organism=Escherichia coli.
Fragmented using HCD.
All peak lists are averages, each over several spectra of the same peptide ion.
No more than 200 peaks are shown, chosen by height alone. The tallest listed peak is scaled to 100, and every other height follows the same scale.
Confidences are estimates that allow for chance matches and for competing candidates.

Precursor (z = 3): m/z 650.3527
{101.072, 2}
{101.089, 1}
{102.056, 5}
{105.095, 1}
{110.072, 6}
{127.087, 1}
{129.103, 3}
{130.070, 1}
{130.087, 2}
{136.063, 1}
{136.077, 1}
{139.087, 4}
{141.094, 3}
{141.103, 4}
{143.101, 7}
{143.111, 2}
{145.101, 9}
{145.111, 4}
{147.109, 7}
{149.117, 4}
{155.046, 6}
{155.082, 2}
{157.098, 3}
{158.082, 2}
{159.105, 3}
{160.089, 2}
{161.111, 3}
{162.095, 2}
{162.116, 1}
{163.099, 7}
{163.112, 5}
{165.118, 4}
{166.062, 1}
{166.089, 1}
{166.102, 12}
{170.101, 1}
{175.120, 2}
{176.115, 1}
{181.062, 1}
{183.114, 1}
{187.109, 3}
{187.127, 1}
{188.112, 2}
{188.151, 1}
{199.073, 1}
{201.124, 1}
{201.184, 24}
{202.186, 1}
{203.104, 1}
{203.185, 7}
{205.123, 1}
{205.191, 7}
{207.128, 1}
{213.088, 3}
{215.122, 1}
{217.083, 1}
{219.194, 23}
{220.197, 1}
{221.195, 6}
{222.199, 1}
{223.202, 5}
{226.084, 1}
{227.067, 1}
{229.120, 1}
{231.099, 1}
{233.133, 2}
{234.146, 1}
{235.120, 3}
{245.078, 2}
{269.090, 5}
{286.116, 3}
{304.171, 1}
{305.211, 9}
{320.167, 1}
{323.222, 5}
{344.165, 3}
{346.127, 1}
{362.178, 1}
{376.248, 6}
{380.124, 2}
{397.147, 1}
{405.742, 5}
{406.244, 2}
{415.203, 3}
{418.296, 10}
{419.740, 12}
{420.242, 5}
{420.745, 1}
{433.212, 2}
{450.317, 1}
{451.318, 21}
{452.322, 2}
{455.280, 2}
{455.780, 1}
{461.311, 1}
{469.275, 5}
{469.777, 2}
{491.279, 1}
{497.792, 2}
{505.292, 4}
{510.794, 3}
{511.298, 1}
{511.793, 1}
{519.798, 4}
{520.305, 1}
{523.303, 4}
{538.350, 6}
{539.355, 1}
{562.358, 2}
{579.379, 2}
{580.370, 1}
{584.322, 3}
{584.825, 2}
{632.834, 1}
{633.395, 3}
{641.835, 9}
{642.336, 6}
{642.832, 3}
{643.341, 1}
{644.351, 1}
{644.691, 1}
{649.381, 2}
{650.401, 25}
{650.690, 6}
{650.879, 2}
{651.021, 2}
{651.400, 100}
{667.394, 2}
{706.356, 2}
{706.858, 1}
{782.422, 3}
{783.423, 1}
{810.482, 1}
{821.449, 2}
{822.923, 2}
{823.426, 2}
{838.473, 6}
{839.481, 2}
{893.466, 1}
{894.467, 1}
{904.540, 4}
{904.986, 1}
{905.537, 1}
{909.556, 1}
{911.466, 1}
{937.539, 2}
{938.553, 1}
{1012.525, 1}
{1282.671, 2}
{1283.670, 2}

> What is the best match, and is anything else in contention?
[iTRAQ8plex]-RTFEVTEDESK[iTRAQ8plex], 99%

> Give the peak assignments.
imm E = 102.056, cleaved tag = 305.211, TED internal = 346.127, b4(2+) = 419.740, b4(2+) iso1 = 420.242, b4(2+) iso2 = 420.745, y1 = 451.318, y1 iso1 = 452.322, b1 = 461.311, b5(2+) = 469.275, b5(2+) iso1 = 469.777, b6-H2O(2+) = 510.794, b6-H2O(2+) iso1 = 511.298, b6-H2O(2+) iso2 = 511.793, b6(2+) = 519.798, b6(2+) iso1 = 520.305, y2 = 538.350, y2 iso1 = 539.355, b2 = 562.358, b7(2+) = 584.322, b7(2+) iso1 = 584.825, b8-H2O(2+) = 632.834, b8(2+) = 641.835, b8(2+) iso1 = 642.336, b8(2+) iso2 = 642.832, b8(2+) iso3 = 643.341, parent-H2O(3+) = 644.351, parent-H2O(3+) iso1 = 644.691, y3-H2O = 649.381, y3 = 667.394, b9(2+) = 706.356, b9(2+) iso1 = 706.858, y4 = 782.422, y4 iso1 = 783.423, a4 = 810.482, b4-NH3 = 821.449, b4 = 838.473, b4 iso1 = 839.481, a5 = 909.556, y5 = 911.466, b5 = 937.539, b5 iso1 = 938.553, b8 = 1282.671, b8 iso1 = 1283.670

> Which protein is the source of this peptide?
Leucine--tRNA ligase (leuS, P07813), residues 22 to 32.

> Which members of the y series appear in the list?
y1, y2, y3, y4 and y5.

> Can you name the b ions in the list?
b1, b2, b4, b5, b6, b7, b8 and b9.

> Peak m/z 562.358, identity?
That peak, m/z 562.358, is b2: the first 2 residues (RT), charge 1+.